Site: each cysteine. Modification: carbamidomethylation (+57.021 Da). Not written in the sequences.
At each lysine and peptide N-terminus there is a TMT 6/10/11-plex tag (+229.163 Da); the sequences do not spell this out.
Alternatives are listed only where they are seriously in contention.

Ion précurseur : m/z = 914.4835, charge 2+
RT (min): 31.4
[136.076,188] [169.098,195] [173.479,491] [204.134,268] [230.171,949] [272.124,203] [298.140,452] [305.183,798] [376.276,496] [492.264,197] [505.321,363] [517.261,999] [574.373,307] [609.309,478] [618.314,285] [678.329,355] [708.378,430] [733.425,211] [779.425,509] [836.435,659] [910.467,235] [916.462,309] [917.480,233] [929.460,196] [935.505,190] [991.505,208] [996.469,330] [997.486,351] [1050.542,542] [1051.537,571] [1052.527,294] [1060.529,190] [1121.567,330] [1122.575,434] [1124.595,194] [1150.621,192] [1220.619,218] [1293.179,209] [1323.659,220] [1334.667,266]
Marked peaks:
230.171,intact tag
376.276,y(1)+
505.321,y(2)+
678.329,b(4)+
996.469,b(7)+
1323.659,b(10)+
733.425,y(4)+
492.264,b(2)+
1150.621,y(8)+
Ranking: {"FDADFGNVLDEK": 0.99}
Modified residues: only the fixed ones
Monoisotopic mass: 1826.9456 Da
Explained intensity: 23%
Cleavages seen: 6 of 11
Protein: Cilia- and flagella-associated protein 263 (CHLRE_17g717150v5, A0A2K3CQ22)

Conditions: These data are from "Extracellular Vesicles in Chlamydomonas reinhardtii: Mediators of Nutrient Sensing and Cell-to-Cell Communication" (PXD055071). Sample species: Chlamydomonas reinhardtii. Experimental condition: material: extracellular vesicles from culture medium. The peptides result from digestion with trypsin. Mass spectrometer Orbitrap Fusion, fragmentation HCD.